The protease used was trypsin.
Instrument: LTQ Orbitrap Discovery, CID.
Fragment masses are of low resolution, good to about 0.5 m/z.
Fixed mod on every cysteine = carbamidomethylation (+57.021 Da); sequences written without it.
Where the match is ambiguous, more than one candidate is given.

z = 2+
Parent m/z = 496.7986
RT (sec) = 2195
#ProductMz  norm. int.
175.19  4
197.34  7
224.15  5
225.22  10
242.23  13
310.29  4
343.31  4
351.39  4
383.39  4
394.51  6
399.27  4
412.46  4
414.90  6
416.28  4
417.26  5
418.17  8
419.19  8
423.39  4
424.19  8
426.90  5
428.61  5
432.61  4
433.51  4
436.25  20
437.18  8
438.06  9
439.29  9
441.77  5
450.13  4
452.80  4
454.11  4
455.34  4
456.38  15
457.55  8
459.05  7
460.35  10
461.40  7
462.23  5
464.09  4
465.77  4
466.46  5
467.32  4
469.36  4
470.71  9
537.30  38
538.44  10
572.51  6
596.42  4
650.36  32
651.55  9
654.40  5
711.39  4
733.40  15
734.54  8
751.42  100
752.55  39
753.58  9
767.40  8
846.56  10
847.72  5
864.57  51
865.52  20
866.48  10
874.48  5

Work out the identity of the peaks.
y6 = 751.42 | y7 = 864.57 | y6 iso1 = 752.55 | y4 = 537.30 | y5 = 650.36 | y7 iso1 = 865.52 | y3 = 436.25 | b4 = 456.38 | y6-H2O = 733.40 | b2 = 242.23 | y7-H2O = 846.56 | b2-NH3 = 225.22 | y4 iso1 = 538.44 | b4-NH3 = 439.29 | y5 iso1 = 651.55 | y3-NH3 = 419.19 | y6-H2O iso1 = 734.54 | b2-H2O = 224.15 | y7-H2O iso1 = 847.72 | y1 = 175.19 | b3 = 343.31

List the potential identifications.
1. KLTLTFNR - firm

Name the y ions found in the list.
y1, y3, y4, y5, y6 and y7.

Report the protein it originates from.
ATP synthase F(1) complex subunit gamma, mitochondrial (Atp5f1c, Q91VR2), residues 270 to 277.

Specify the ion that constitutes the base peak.
m/z 751.42 is identified as y6, representing the last 6 residues (TLTFNR), charge 1+.

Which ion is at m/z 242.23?
The ion b2 accounts for m/z 242.23: the first 2 residues (KL), charge 1+.